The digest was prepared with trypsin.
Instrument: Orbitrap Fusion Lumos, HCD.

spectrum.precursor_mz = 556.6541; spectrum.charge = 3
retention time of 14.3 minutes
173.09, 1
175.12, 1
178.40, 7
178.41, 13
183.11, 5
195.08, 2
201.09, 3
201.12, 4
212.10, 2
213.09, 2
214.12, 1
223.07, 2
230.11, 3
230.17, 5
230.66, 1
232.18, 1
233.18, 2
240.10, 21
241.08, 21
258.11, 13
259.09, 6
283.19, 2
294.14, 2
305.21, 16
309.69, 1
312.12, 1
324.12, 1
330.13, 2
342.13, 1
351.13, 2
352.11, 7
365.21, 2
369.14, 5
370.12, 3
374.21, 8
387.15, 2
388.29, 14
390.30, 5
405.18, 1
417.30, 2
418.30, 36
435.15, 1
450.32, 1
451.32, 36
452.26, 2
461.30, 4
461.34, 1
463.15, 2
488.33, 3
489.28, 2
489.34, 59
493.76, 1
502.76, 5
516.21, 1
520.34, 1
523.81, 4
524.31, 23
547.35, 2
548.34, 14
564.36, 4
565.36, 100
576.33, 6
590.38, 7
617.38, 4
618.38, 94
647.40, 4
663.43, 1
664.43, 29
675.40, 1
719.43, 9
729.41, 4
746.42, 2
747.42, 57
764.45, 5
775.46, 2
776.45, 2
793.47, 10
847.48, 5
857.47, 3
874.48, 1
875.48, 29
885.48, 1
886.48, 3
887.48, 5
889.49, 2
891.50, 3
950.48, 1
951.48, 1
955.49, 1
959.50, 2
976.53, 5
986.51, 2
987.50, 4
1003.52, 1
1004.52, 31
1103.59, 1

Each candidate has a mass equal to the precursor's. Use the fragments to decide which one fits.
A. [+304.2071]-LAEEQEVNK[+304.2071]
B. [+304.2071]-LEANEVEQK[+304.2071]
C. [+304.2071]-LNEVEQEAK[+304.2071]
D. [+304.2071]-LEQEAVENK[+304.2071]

A
Looking at matched b and y ions, we get 12 for A, 3 for B, 3 for C and 8 for D.

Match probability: 0.99
Ion assignments: 173.09: internal-AE-CO, 201.09: internal-AE, 214.12: internal-VN, 230.11: internal-EQ-CO, 240.10: internal-EQ-H2O, 241.08: internal-EE-H2O, 258.11: internal-EQ, 259.09: internal-EE, 283.19: y2++, 305.21: tag ion, 312.12: internal-AEE-H2O, 330.13: internal-AEE, 369.14: internal-EEQ-H2O, 387.15: internal-EEQ, 390.30: a1, 418.30: b1, 451.32: y1, 452.26: y5-H2O++, 461.34: a2, 489.34: b2, 547.35: y2-H2O, 548.34: y2-NH3, 565.36: y2, 590.38: a3, 618.38: b3, 647.40: y3-NH3, 664.43: y3, 719.43: a4, 729.41: b4-H2O, 747.42: b4, 775.46: y4-H2O, 776.45: y4-NH3, 793.47: y4, 847.48: a5, 857.47: b5-H2O, 875.48: b5, 976.53: a6, 986.51: b6-H2O, 987.50: b6-NH3, 1004.52: b6, 1103.59: b7